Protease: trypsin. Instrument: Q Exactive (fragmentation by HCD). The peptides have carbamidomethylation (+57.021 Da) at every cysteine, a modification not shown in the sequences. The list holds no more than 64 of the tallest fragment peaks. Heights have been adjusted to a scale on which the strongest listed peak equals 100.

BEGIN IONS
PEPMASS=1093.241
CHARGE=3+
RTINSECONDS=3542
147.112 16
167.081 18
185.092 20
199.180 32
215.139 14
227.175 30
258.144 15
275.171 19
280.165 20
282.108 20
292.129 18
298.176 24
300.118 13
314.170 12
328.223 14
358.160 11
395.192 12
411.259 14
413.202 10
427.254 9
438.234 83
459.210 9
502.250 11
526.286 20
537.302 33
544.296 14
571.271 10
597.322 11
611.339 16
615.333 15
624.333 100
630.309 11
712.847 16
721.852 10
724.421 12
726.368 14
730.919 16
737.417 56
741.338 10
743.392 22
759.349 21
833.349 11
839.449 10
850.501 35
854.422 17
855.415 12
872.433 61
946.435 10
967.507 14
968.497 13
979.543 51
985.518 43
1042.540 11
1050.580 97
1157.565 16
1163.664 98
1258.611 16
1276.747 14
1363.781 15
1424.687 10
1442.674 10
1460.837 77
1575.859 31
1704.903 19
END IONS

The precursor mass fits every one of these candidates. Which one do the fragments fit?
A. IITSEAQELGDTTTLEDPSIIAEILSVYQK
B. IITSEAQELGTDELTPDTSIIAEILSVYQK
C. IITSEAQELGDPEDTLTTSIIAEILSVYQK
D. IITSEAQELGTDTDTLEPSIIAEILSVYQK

A. Ion matches (b and y): 26 for A, 21 for B, 21 for C and 23 for D.

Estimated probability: 0.99
Ion assignments: y1 (147.112), PS-H2O internal (167.081), PS internal (185.092), a2 (199.180), IT internal (215.139), b2 (227.175), y2-NH3 (258.144), y2 (275.171), PSI-H2O internal (280.165), DPS-H2O internal (282.108), YQ internal (292.129), PSI internal (298.176), DPS internal (300.118), IAE internal (314.170), b3 (328.223), LED internal (358.160), PSII internal (411.259), DPSI internal (413.202), IIAE internal (427.254), y3 (438.234), TLED internal (459.210), b5-H2O (526.286), y4 (537.302), b5 (544.296), b6-H2O (597.322), PSIIAE internal (611.339), b6 (615.333), y5 (624.333), b7-NH3 (726.368), y13^2+ (730.919), y6 (737.417), b7 (743.392), y7 (850.501), b8-H2O (854.422), b8-NH3 (855.415), b8 (872.433), b9-H2O (967.507), b9-NH3 (968.497), y8 (979.543), b9 (985.518), b10 (1042.540), y9 (1050.580), b11 (1157.565), y10 (1163.664), b12 (1258.611), y11 (1276.747), y12 (1363.781), y13 (1460.837), y14 (1575.859), y15 (1704.903)